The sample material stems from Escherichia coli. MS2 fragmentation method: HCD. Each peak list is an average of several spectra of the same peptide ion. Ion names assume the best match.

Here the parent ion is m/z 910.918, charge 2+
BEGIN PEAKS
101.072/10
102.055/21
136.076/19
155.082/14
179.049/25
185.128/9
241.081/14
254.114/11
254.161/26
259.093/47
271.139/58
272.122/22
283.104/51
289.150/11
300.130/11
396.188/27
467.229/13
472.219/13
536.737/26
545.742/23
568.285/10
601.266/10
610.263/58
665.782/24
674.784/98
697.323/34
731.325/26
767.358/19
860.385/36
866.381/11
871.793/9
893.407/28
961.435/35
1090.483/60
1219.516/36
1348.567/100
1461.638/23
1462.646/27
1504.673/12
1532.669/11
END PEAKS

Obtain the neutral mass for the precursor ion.
1819.821 Da, which is the difference m/z − 1.00728 multiplied by 2.

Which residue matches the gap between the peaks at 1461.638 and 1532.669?
The residue matching the gap of 71.031 is alanine (A), residue mass 71.037.

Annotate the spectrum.
* 289.150 = y3 +QAA
* 254.161 = b2 +RP
* 697.323 = b7
* 860.385 = b8 +Y
* 961.435 = b9 +T
* 1090.483 = b10 +E
* 545.742 = b10²⁺
* 1219.516 = b11 +E
* 610.263 = b11²⁺
* 1348.567 = b12 +E
* 674.784 = b12²⁺
* 1461.638 = b13 +I
* 731.325 = b13²⁺
* 1532.669 = b14 +A
* 866.381 = b16²⁺ +QA
* 271.139 = y3-H2O
* 272.122 = y3-NH3
* 472.219 = b9-H2O²⁺
* 536.737 = b10-H2O²⁺
* 601.266 = b11-H2O²⁺
* 665.782 = b12-H2O²⁺
* 1504.673 = a14
* 155.082 = int(PG)
* 185.128 = int(IA)
* 241.081 = int(EE-H2O)
* 259.093 = int(EE)
* 101.072 = Q immonium
* 102.055 = E immonium
* 136.076 = Y immonium
* 1462.646 = b13 13C

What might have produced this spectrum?
RPGAEADYTEEEIAQAA
Assignment confidence: 0.99
Could also be: n/a

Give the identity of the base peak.
Assignment for m/z 1348.567: b12, i.e. the first 12 residues (RPGAEADYTEEE), charge 1+.

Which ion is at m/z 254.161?
m/z 254.161 is identified as b2, representing the first 2 residues (RP), charge 1+.

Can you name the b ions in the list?
b2, b7, b8, b9, b10, b11, b12, b13, b14 and b16.

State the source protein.
Mannonate dehydratase (uxuA, P24215), residues 143 to 159.